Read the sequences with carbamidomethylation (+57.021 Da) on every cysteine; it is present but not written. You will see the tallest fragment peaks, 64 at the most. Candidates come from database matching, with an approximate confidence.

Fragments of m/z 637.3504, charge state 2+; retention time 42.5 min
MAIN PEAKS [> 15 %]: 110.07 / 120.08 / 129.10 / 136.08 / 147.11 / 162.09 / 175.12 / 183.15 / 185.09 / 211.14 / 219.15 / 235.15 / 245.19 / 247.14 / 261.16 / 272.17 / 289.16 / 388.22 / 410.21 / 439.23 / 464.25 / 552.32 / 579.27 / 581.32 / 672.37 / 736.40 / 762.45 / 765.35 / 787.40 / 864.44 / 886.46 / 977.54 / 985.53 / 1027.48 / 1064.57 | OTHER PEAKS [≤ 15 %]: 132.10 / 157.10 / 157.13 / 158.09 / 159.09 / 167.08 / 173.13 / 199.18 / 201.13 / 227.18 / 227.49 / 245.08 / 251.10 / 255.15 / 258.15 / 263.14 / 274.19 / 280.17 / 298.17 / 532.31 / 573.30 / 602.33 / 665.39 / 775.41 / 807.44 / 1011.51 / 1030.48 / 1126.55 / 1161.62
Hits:
* (+26)-VYVVDVATEPR: 0.80
* something else: 0.20
Neutral mass: 1272.686 Da
What each peak is: 136.08 -> immonium Y, 158.09 -> y1-NH3, 175.12 -> y1, 255.15 -> y2-NH3, 261.16 -> a2, 272.17 -> y2, 289.16 -> b2, 388.22 -> b3, 573.30 -> y5, 602.33 -> b5, 672.37 -> y6, 787.40 -> y7, 886.46 -> y8, 985.53 -> y9

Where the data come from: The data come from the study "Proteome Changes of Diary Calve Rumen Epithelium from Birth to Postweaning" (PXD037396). Sample from Bos taurus. Sample conditions: strain: Holstein; material: rumen epithelium. Protease used: trypsin. Spectra were recorded on Q Exactive HF using HCD fragmentation.